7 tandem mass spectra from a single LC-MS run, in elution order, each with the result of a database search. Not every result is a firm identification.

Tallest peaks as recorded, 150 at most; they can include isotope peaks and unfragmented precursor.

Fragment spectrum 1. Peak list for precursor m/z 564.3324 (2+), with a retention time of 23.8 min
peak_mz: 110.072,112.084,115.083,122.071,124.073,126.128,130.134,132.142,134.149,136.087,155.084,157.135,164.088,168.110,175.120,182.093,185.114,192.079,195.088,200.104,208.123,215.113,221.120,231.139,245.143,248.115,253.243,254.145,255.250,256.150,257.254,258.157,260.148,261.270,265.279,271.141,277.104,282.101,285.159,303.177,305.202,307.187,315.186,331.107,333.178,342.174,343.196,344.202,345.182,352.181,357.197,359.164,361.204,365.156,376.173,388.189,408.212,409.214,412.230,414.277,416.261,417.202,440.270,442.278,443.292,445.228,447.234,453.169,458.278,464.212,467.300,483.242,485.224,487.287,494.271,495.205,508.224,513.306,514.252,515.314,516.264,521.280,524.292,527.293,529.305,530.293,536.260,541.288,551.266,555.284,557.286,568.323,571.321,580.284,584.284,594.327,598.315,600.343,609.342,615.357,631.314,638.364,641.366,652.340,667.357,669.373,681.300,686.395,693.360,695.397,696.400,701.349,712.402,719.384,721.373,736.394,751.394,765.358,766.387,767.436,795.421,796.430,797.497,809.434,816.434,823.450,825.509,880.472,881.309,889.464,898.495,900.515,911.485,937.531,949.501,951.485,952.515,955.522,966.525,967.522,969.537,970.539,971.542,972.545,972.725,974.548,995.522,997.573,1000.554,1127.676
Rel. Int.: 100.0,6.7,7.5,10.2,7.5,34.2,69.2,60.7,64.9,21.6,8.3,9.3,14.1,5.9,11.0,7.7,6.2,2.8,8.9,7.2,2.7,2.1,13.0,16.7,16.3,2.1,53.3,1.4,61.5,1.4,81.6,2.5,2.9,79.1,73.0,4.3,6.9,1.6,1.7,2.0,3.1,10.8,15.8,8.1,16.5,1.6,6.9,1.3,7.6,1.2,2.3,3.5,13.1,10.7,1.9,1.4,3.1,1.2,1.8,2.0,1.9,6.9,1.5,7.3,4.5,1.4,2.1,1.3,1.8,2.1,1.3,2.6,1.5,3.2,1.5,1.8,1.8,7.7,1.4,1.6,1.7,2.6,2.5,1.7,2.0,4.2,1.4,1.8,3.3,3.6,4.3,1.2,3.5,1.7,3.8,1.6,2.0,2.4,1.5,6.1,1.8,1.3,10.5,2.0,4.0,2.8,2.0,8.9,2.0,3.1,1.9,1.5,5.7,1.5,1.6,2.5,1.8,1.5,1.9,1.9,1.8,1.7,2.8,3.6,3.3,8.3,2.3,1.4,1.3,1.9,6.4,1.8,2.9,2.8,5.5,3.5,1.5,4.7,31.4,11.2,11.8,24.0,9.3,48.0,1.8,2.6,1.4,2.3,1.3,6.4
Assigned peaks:
y1	175.120
y3	303.177
y4	416.261
y6	615.357
y7	686.395
b1	442.278
b2	513.306
b3	641.366
b4	712.402
y2-NH3	215.113
y7-NH3	669.373
a1	414.277
imm. H	110.072
tag reporter	126.128
tag reporter	130.134
tag reporter	132.142
tag reporter	134.149
Leading candidate: [TMTpro]-HAQAIAGR
Estimated confidence: 70%

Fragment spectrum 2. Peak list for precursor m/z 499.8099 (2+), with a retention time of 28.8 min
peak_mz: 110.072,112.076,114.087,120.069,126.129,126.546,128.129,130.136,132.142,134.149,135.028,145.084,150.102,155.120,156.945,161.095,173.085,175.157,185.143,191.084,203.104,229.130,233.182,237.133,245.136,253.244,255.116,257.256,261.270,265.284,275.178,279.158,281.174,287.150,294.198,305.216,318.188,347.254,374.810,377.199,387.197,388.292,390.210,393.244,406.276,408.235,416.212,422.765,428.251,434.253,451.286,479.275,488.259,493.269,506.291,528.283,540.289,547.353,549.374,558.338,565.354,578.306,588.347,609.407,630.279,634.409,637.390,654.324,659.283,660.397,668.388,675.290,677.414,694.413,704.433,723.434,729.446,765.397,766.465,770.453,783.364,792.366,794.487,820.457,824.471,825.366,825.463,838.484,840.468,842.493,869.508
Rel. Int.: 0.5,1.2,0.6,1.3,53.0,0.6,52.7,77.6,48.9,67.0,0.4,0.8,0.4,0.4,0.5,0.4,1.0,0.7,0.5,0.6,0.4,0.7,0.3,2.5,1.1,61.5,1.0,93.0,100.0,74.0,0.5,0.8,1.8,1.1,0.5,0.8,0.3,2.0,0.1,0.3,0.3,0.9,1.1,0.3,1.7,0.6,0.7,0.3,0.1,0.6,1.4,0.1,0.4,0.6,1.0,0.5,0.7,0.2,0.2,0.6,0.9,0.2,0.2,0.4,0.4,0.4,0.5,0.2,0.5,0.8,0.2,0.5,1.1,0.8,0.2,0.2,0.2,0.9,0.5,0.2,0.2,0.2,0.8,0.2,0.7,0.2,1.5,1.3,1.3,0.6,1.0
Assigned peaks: no ion series assigned
Leading candidate: no peptide assigned

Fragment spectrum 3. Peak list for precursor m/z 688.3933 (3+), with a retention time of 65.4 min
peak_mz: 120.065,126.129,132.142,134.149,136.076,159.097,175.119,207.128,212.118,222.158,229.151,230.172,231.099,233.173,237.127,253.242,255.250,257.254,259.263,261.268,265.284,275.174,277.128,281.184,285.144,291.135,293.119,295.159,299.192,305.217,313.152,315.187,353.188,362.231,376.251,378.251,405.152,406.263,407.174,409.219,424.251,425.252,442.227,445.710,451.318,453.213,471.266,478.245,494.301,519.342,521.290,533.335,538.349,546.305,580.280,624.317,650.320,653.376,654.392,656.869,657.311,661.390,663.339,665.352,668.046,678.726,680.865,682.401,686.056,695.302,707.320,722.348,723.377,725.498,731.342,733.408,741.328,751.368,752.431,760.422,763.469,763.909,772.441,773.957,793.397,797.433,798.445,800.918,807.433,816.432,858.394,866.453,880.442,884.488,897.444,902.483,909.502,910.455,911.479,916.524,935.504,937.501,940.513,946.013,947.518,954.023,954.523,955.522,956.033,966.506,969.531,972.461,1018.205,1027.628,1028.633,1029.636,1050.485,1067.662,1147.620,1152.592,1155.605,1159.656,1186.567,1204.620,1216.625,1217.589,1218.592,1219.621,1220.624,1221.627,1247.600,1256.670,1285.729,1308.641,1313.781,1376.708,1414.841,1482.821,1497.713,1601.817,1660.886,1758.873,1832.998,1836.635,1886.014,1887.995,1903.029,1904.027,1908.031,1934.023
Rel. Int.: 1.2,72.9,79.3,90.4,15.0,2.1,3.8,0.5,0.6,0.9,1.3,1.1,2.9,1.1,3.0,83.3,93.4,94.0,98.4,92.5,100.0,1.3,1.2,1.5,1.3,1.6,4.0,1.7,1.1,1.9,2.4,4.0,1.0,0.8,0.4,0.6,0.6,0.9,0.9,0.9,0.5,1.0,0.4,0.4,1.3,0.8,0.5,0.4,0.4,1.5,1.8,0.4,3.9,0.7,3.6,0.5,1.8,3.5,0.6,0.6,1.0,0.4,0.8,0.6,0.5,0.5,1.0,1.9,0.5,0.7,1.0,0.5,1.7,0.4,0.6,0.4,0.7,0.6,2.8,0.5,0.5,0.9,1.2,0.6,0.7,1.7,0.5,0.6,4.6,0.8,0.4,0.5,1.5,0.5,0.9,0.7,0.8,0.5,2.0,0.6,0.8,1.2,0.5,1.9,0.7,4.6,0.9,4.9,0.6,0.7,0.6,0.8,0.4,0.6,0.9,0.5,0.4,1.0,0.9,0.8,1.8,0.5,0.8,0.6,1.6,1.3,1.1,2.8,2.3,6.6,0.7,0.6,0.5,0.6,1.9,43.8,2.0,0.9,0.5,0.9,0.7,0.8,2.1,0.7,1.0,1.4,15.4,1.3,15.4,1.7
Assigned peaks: no ion series assigned
Leading candidate: not identified

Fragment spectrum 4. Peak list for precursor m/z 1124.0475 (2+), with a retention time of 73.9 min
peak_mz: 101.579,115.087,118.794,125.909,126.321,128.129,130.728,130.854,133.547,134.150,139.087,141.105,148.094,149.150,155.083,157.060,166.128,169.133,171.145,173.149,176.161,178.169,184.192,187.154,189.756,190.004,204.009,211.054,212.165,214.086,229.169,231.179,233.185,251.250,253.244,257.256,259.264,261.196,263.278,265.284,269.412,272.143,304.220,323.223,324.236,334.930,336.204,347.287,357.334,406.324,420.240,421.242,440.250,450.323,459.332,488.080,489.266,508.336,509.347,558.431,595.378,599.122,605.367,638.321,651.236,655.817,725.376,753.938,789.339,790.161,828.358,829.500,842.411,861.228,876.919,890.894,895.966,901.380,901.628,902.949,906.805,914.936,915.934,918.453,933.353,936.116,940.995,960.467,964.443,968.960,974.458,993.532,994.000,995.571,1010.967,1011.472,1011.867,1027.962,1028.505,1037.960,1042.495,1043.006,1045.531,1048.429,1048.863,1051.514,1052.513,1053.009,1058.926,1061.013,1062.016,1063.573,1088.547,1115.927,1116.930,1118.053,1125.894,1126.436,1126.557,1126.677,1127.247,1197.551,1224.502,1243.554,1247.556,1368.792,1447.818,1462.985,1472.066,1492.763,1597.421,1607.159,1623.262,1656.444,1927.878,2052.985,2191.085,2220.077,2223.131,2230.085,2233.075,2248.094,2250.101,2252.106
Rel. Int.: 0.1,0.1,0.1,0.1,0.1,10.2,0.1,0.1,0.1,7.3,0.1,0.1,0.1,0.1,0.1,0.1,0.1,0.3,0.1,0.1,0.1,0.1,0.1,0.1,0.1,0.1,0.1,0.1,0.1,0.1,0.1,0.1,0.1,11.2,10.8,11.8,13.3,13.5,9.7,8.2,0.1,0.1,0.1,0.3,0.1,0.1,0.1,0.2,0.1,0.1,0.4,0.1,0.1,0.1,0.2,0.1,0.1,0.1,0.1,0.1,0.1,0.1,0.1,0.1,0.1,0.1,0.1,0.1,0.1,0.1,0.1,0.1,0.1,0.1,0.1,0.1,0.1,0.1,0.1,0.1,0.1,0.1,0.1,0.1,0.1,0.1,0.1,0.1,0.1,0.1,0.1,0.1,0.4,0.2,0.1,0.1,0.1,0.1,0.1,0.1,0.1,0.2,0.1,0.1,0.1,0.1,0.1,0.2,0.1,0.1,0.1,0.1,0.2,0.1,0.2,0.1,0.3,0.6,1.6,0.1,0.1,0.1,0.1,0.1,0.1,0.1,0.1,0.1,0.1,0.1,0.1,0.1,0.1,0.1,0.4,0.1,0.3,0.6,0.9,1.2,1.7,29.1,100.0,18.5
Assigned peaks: no ion series assigned
Leading candidate: no reliable match

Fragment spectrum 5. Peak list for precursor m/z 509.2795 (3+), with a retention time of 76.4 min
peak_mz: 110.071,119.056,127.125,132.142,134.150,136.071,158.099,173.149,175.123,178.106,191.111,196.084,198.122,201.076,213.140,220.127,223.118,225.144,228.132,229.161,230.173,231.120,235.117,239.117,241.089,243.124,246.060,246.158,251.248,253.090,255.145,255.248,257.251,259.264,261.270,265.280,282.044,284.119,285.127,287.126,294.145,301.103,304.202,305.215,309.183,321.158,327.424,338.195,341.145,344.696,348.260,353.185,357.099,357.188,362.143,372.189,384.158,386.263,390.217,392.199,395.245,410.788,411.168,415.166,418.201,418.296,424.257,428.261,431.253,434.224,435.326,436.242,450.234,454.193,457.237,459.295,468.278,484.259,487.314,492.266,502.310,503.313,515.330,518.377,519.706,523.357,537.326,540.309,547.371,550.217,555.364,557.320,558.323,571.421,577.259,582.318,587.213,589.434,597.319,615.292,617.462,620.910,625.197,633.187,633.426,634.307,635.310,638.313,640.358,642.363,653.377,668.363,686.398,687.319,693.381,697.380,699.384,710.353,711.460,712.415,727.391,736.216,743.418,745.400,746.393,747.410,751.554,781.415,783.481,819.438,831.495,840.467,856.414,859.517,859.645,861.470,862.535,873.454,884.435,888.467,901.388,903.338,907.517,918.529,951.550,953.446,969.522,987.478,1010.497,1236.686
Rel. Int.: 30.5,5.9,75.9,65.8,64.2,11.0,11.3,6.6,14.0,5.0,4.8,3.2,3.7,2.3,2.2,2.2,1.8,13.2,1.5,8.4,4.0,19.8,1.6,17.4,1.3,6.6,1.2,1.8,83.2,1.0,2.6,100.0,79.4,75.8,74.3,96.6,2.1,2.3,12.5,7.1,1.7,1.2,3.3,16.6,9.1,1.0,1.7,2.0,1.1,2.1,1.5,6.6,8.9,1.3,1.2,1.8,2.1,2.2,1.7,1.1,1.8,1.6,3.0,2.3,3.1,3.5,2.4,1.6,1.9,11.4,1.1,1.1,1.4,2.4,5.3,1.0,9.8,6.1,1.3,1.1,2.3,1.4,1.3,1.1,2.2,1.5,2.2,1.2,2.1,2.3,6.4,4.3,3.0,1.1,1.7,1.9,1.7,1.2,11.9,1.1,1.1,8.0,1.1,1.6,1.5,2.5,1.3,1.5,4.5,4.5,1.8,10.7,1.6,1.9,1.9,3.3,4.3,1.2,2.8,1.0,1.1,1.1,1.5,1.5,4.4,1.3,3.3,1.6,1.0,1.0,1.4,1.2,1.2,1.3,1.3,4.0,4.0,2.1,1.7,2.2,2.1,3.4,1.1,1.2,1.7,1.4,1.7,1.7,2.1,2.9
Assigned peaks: no ion series assigned
Leading candidate: no reliable match

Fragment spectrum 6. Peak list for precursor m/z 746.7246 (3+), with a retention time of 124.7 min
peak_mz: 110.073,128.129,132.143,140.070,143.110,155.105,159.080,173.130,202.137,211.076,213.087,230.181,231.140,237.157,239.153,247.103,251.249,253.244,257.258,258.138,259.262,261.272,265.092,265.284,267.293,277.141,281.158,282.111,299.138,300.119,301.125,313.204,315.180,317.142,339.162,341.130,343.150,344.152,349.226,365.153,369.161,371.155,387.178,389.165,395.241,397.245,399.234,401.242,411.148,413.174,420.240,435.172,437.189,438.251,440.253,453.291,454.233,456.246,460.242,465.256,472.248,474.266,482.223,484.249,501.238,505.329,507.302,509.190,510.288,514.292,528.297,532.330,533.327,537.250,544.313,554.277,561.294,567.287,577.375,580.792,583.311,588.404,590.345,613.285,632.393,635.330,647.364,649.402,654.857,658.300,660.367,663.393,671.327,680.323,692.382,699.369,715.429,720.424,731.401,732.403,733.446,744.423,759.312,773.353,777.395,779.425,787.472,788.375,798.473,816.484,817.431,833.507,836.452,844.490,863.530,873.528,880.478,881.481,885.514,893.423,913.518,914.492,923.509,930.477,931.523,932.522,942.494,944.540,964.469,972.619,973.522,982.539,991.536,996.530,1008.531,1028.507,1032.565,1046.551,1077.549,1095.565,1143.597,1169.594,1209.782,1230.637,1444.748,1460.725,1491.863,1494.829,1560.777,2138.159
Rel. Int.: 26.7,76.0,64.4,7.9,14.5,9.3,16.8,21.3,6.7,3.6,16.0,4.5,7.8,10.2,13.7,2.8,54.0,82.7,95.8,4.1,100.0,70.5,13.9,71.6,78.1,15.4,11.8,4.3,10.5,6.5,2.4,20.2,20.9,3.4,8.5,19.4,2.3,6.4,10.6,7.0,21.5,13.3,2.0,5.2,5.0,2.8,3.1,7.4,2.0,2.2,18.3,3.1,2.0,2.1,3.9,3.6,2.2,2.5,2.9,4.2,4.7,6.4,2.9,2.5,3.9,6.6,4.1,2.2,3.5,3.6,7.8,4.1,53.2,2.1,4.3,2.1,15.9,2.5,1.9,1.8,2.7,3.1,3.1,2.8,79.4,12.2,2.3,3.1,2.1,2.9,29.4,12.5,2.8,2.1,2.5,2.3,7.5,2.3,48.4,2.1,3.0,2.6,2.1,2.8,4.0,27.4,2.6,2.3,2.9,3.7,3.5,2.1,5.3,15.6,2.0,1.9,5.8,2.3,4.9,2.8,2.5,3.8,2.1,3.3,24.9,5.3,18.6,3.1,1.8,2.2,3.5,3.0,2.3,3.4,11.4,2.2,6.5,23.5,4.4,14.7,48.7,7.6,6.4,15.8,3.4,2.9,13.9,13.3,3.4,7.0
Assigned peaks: no ion series assigned
Leading candidate: unassigned

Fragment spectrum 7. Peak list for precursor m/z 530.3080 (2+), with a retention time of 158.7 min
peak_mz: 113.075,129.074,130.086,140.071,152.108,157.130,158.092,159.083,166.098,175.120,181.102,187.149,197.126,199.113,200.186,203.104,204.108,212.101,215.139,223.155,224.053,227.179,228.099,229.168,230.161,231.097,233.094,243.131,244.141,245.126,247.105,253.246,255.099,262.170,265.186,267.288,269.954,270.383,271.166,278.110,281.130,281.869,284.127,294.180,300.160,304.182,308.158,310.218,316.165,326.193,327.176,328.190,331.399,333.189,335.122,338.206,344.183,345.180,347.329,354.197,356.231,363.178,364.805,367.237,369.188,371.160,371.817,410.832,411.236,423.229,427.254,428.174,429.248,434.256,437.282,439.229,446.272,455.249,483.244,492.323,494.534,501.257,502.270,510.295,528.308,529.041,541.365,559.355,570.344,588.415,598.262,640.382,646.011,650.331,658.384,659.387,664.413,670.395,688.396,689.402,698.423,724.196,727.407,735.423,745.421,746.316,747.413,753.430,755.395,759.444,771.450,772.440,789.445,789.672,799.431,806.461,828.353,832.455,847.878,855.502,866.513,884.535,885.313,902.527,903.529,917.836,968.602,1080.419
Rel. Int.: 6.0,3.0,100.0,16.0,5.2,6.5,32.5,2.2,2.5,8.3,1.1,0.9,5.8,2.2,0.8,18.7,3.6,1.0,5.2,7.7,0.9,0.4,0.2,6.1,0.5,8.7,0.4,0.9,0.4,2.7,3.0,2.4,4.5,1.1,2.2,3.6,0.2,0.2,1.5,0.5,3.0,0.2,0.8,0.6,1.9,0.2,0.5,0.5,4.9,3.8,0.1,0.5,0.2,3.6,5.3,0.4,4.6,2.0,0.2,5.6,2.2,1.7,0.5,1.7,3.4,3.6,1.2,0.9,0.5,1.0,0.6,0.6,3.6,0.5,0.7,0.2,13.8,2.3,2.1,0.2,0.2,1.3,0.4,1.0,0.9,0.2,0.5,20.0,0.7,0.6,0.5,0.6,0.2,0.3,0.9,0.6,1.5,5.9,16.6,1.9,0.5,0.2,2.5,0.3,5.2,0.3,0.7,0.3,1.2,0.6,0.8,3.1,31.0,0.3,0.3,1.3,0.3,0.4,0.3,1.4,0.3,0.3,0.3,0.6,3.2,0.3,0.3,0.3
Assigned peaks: no ion series assigned
Leading candidate: no reliable match

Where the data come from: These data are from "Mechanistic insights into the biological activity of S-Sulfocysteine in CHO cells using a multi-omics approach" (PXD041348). The material is from Cricetulus griseus. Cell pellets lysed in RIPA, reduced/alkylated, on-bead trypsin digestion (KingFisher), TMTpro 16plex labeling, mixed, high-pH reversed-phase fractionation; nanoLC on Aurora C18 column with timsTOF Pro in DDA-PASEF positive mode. Conditions of this sample: run type: fraction series; strain: CHO-K1 GS; material: cells; extract: tryptic peptides, high pH reversed-phase fraction; fraction: fraction 2. The sample was digested using trypsin. Data acquired on timsTOF Pro.